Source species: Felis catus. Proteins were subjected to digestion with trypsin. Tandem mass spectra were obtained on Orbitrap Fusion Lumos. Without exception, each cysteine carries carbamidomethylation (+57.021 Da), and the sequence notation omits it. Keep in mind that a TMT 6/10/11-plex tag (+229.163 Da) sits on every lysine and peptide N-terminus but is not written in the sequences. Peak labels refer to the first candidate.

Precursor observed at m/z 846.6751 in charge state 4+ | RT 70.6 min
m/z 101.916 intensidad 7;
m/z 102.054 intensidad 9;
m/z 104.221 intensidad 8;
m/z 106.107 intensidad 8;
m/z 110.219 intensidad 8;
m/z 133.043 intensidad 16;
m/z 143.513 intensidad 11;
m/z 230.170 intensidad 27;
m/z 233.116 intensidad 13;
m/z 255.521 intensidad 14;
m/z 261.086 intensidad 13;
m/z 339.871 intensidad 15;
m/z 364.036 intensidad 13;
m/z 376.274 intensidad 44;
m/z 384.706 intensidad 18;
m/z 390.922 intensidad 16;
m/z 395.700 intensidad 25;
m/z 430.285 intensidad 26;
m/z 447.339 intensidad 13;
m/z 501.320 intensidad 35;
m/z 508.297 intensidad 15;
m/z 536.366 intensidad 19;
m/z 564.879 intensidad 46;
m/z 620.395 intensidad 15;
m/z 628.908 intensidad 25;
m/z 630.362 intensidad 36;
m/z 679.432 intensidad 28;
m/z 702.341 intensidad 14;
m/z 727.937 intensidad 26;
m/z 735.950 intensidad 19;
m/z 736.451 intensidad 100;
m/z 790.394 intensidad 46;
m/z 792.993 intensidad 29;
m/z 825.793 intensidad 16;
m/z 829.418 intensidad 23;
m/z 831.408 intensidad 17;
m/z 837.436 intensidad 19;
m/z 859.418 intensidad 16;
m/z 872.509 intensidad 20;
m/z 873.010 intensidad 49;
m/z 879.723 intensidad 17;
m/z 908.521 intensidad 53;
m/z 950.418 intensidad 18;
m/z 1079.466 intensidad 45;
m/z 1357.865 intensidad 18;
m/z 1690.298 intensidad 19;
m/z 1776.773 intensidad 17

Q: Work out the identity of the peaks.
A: imm(E) = 102.054 | imm(C(cam)) = 133.043 | tag ion = 230.170 | y(1) = 376.274 | b(2) = 430.285 | b(3) = 501.320 | y(5)++ = 536.366 | y(6)++ = 564.879 | y(7)-NH3++ = 620.395 | y(7)++ = 628.908 | b(4) = 630.362 | y(8)++ = 679.432 | y(9)-NH3++ = 727.937 | y(9)++ = 736.451 | b(5) = 790.394 | y(10)++ = 792.993 | y(11)++ = 873.010 | y(12)++ = 908.521 | b(6) = 950.418 | b(7) = 1079.466 | y(8) = 1357.865

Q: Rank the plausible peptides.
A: SLAECCESEDSAACINTQGPQLKK
Probability: 99%
Not ruled out: none

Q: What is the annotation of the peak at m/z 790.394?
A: The ion b(5) accounts for m/z 790.394: the first 5 residues (SLAEC), charge 1+.

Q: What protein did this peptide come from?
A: Vitamin D-binding protein (GC, A0ABI7XRM3), residues 371 to 394.

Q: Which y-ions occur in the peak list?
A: y1, y5, y6, y7, y8, y9, y10, y11 and y12.

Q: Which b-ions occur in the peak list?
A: b2, b3, b4, b5, b6 and b7.